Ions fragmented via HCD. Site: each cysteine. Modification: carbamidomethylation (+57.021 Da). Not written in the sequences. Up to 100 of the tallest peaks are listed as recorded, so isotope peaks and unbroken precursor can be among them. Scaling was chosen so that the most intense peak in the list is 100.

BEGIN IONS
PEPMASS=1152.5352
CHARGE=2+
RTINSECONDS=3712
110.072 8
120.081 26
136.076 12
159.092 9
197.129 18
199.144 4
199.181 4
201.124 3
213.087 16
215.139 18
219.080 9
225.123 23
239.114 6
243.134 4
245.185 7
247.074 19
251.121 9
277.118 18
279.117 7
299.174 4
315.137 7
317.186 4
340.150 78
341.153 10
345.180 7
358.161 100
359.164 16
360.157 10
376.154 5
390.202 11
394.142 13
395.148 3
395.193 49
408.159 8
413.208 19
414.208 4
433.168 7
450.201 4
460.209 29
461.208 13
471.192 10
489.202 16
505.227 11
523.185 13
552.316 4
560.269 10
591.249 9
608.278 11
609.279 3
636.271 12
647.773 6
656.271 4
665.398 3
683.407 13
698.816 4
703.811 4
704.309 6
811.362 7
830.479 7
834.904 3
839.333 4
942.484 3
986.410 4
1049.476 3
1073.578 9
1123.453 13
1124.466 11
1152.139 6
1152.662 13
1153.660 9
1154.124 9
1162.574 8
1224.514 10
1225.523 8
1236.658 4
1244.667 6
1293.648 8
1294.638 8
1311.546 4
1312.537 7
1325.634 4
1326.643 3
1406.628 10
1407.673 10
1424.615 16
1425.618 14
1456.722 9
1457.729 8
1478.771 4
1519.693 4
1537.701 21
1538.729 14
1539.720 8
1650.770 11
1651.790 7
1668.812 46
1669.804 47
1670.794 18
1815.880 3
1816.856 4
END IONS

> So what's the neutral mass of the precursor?
2303.056 Da = 2 × (m/z − 1.00728).

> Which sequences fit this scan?
ELDMFPDYGYGWFHTSLIL, probability 0.99

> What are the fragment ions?
110.072 -> imm. H, 120.081 -> imm. F, 136.076 -> imm. Y, 159.092 -> imm. W, 201.124 -> internal-SL, 213.087 -> internal-PD, 215.139 -> a2, 219.080 -> internal-DM-CO, 225.123 -> b2-H2O, 239.114 -> internal-HT, 243.134 -> b2, 245.185 -> y2, 247.074 -> internal-DM, 251.121 -> internal-MF-CO, 279.117 -> internal-MF, 340.150 -> b3-H2O, 341.153 -> b3-H2O M+1, 358.161 -> b3, 359.164 -> b3 M+1, 360.157 -> internal-LDM, 394.142 -> internal-DMF, 395.148 -> internal-DMF M+1, 433.168 -> internal-PDYG, 461.208 -> a4, 471.192 -> b4-H2O, 489.202 -> b4, 608.278 -> a5, 609.279 -> a5 M+1, 636.271 -> b5, 665.398 -> y6-H2O, 683.407 -> y6, 830.479 -> y7, 834.904 -> y14++, 1073.578 -> y9, 1236.658 -> y10, 1293.648 -> y11, 1456.722 -> y12, 1457.729 -> y12 M+1, 1650.770 -> y14-H2O, 1668.812 -> y14, 1669.804 -> y14 M+1, 1670.794 -> y14 M+2, 1815.880 -> y15

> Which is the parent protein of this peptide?
D-amino-acid oxidase (DAO, P14920), residues 121 to 139.

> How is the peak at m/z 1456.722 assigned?
m/z 1456.722 is y12: the last 12 residues (YGYGWFHTSLIL), charge 1+.

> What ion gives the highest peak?
At m/z 358.161: b3, corresponding to the first 3 residues (ELD), charge 1+.

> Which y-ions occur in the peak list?
y2, y6, y7, y9, y10, y11, y12, y14 and y15.